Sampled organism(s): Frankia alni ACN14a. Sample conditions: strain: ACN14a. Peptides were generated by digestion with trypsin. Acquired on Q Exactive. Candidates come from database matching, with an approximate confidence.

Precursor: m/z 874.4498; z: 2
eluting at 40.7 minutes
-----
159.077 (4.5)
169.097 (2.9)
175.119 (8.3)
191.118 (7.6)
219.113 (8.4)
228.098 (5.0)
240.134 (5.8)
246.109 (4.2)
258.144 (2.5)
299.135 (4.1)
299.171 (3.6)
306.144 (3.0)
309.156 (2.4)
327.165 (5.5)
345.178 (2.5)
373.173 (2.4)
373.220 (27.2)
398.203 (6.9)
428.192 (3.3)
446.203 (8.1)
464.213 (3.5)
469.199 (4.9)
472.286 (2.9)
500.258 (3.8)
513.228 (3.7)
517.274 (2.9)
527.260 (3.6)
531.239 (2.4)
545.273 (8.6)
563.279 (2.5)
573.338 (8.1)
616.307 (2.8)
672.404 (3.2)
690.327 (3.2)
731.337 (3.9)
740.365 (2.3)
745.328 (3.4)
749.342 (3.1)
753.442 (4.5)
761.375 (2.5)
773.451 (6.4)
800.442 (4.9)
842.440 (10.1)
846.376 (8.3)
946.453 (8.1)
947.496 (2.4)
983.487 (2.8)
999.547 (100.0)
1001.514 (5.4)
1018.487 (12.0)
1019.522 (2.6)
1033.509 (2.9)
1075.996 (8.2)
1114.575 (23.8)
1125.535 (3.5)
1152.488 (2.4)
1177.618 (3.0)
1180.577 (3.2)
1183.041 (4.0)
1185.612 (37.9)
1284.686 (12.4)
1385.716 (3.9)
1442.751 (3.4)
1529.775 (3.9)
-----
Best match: FASGTVADPETVTVPTR, probability 0.99
Molecular formula: C76H122N20O27; Theoretical neutral mass: 1746.8788 Da; Precursor error: +3.6 ppm; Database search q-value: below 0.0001; Protein match: Carboxylesterase/lipase (FRAAL2259, Q0RNI0); Protein positions: 34-50; Neutral mass: 1746.885 Da; Order taken from the database: F1-A2, P9-E10, P15-T16
Fragment matches: 159.08 is int. AS; 175.12 is y1; 191.12 is a2; 219.11 is b2; 228.10 is int. SGT-H2O; 240.13 is int. GTV-H2O; 246.11 is int. SGT; 258.14 is int. GTV; 306.14 is b3; 345.18 is int. SGTV; 373.22 is y3; 446.20 is b5-H2O; 464.21 is b5; 472.29 is y4; 545.27 is b6-H2O; 563.28 is b6; 573.34 is y5; 616.31 is b7-H2O; 672.40 is y6; 731.34 is b8-H2O; 749.34 is b8; 773.45 is y7; 999.55 is y9; 1114.58 is y10; 1185.61 is y11; 1284.69 is y12; 1385.72 is y13; 1442.75 is y14; 1529.78 is y15